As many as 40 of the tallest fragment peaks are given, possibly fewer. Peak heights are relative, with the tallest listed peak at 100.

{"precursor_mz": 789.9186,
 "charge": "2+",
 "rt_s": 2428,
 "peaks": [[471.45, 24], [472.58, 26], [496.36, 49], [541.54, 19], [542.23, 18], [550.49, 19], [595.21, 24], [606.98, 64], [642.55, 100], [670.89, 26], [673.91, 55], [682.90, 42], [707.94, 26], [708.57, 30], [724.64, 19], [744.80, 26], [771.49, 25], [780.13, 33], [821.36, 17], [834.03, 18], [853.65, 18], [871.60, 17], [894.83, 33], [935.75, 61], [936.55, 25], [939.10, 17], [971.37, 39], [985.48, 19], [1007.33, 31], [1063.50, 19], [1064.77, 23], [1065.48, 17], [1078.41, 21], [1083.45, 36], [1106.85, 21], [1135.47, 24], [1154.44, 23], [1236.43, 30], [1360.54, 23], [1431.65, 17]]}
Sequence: TIQTGADAIIVAM(ox)MK (0.55); else TIQTGADAIIVAMM(ox)K (0.45)
Same sequence; the site is what is uncertain.
Matched peaks (best match):
496.36 → y4
595.21 → y5
682.90 → y13^2+
821.36 → y7
1007.33 → y9
1065.48 → b11-H2O
1078.41 → y10
1083.45 → b11
1135.47 → y11
1154.44 → b12
1236.43 → y12

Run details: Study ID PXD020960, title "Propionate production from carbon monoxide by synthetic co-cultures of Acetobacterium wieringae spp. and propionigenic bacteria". The study covers Acetobacterium wieringae and Anaerotignum neopropionicum DSM 3847. Experimental condition: strain: Acetobacterium wieringae strain JM + Anaerotignum neopropionicum DSM 3847; material: cell pellet; treatment: carbon monoxide with 20 mM acetate; medium: basal medium with 1 mM formate, 0.1 g/L yeast extract, 20 mM acetate, CO/N2/CO2 (50:30:20) headspace; time: day 15; extract: SDS lysate, in-gel trypsin digest; fraction: gel slice 1. Proteins were subjected to digestion with trypsin. Recorded with CID fragmentation (instrument: LTQ Orbitrap). Fragment m/z values are accurate only to about 0.5.